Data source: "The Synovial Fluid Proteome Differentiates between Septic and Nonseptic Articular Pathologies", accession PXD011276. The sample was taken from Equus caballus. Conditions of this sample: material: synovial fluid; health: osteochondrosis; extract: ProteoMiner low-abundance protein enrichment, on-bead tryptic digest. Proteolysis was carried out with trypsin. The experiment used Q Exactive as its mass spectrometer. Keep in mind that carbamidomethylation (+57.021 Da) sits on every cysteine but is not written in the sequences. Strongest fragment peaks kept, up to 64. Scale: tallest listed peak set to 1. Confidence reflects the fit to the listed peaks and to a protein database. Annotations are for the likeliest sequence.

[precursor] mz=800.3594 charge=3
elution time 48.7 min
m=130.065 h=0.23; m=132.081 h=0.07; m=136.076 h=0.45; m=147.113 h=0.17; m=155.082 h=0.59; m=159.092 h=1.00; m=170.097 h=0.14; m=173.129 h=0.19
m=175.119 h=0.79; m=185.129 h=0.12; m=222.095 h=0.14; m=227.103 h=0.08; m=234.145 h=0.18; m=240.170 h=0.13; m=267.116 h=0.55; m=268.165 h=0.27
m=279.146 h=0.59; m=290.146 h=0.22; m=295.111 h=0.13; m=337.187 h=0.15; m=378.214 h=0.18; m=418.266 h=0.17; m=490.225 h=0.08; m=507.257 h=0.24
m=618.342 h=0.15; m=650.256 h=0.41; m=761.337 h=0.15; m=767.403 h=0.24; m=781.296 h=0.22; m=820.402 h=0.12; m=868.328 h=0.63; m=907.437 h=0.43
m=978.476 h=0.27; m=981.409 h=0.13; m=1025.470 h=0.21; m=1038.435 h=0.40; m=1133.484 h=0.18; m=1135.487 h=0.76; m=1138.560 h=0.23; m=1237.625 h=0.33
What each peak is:
ion	m/z
imm. Y	136.076
internal-PG	155.082
y1	175.119
a2	267.116
internal-LPG	268.165
y2	290.146
b2	295.111
y4	490.225
y5	650.256
y6	781.296
y7	868.328
y8	981.409
y9	1038.435
b11-H2O	1133.484
y10	1135.487
Sequences that fit:
- MYSVNGHAFGSLPGLSMCAEDR (confidence 90%)
Mods: only the fixed ones
Calculated mass: 2398.0504 Da
Backbone bonds with an ion: 10 of 21
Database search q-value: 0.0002
Protein match: Ceruloplasmin (CP, F6PQ46)
Residues: 258-279
Organism: Equus caballus
Precursor neutral mass: 2398.056 Da